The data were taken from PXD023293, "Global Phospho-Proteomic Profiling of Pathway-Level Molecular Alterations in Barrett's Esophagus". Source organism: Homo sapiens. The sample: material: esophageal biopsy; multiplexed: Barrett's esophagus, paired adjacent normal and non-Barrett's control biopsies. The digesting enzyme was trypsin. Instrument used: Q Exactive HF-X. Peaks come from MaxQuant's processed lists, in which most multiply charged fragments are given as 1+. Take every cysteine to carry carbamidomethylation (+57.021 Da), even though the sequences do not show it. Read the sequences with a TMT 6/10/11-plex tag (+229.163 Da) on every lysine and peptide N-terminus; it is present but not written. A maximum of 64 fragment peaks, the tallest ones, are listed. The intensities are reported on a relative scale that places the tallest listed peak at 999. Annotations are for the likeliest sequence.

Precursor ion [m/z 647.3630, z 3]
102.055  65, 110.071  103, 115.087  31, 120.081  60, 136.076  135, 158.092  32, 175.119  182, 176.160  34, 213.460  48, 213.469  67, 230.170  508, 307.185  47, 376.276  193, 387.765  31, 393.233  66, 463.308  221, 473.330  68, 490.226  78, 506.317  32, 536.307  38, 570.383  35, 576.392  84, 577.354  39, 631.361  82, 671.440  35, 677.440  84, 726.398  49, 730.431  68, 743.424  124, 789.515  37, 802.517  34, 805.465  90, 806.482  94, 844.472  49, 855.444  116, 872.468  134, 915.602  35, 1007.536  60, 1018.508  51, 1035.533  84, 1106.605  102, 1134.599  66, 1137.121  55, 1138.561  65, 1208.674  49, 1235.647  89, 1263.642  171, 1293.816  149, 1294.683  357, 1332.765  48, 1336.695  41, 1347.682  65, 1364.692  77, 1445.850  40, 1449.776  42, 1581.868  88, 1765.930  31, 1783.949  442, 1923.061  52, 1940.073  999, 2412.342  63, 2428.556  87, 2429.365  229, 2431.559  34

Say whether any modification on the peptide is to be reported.
No, none to report.

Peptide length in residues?
Length: 12 residues.

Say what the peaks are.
{"y1": 376.276, "y2": 463.308, "y3": 576.392, "y4": 677.440, "y5": 806.482, "y11": 1581.868, "b4": 743.424, "b5": 872.468, "b6": 1035.533, "b7": 1134.599, "b8": 1263.642, "b9": 1364.692, "y9-H2O": 1294.683, "b4-NH3": 726.398, "b5-NH3": 855.444, "b6-NH3": 1018.508, "a5": 844.472, "a6": 1007.536, "a7": 1106.605, "a8": 1235.647, "a9": 1336.695, "p": 1940.073, "imm. E": 102.055, "imm. Y": 136.076, "tag ion": 230.170}

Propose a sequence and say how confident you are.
{"EIRDEYVETLSK": 0.99}

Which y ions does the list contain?
y1, y2, y3, y4, y5 and y11.

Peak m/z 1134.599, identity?
You are looking at b7 at m/z 1134.599, which corresponds to the first 7 residues (EIRDEYV), charge 1+.

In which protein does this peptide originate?
Vacuolar protein sorting-associated protein 52 homolog (VPS52, Q8N1B4), residues 283 to 294.

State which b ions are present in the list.
b4, b5, b6, b7, b8 and b9.